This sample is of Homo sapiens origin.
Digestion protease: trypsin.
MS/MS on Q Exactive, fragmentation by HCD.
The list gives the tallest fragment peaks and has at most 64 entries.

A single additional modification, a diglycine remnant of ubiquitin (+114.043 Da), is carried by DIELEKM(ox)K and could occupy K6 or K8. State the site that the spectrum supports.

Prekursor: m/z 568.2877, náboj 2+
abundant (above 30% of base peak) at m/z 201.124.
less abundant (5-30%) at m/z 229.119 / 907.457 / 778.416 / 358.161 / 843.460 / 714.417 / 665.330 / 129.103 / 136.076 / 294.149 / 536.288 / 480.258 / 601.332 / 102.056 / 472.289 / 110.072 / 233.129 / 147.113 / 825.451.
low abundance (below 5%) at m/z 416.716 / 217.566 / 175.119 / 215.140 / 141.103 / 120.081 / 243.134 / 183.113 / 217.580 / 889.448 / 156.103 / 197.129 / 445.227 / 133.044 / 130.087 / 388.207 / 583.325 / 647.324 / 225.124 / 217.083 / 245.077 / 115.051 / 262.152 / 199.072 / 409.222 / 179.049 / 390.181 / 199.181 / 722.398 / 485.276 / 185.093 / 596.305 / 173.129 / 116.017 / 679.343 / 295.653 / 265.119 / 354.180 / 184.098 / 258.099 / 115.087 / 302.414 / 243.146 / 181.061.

When tested against y_1 at 147.113 and y_2 at 294.149, the placement at K6 holds and the placement at K8 does not. The modified residue is K6: DIELEK(gg)M(ox)K.

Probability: 99%
Marked peaks: 102.06 is imm(E) | 129.10 is y_1-H2O | 130.09 is y_1-NH3 | 147.11 is y_1 | 201.12 is a_2 | 215.14 is int. IE-CO | 225.12 is int. IE-H2O | 229.12 is b_2 | 243.13 is int. IE | 294.15 is y_2 | 358.16 is b_3 | 390.18 is int. K(gg)M(ox) | 445.23 is y_6-H2O^2+ | 472.29 is y_3-CH4SO | 485.28 is int. LEK(gg) | 536.29 is y_3 | 601.33 is y_4-CH4SO | 647.32 is y_4-H2O | 665.33 is y_4 | 714.42 is y_5-CH4SO | 778.42 is y_5 | 843.46 is y_6-CH4SO | 889.45 is y_6-H2O | 907.46 is y_6